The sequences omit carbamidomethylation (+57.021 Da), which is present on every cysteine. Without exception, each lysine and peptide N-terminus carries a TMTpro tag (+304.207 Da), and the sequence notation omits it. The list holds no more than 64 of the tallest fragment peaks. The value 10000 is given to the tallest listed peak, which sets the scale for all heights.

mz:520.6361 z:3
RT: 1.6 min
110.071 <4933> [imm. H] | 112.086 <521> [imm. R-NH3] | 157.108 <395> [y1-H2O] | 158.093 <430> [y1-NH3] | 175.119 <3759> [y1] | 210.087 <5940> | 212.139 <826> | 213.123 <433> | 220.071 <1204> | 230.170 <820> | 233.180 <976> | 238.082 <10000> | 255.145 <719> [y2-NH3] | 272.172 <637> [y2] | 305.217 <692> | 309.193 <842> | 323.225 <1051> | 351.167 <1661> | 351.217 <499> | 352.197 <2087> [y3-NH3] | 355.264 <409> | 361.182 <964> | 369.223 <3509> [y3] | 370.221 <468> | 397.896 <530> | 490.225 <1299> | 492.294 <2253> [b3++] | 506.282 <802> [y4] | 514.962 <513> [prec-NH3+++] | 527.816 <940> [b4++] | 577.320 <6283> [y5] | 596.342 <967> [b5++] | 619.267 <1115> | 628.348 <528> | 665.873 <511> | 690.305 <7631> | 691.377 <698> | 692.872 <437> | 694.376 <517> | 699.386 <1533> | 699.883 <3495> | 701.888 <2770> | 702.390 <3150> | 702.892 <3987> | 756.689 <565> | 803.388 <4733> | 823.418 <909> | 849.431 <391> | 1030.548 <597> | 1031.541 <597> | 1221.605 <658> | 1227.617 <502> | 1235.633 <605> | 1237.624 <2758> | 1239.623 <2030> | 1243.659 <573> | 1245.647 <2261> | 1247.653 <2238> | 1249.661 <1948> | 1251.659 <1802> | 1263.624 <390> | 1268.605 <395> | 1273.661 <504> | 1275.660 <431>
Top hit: KMDAHPPR
ID confidence: 99%
Competing matches: none
Theoretical neutral mass: 1558.8899 Da
Error: -2.2 ppm
Explained intensity: 26%
Cleavages seen: 5 of 7
Measured neutral mass: 1558.886 Da
Residues the ladder does not order: K1-D3

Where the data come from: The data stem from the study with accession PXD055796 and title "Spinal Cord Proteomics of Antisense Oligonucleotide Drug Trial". The biological source of the sample is Homo sapiens. Sample conditions: run type: fraction series; material: spinal cord tissue; extract: high-pH reversed-phase peptide fraction; fraction: 06. enzyme=trypsin. Fragment spectra were generated by HCD and measured on Orbitrap Astral.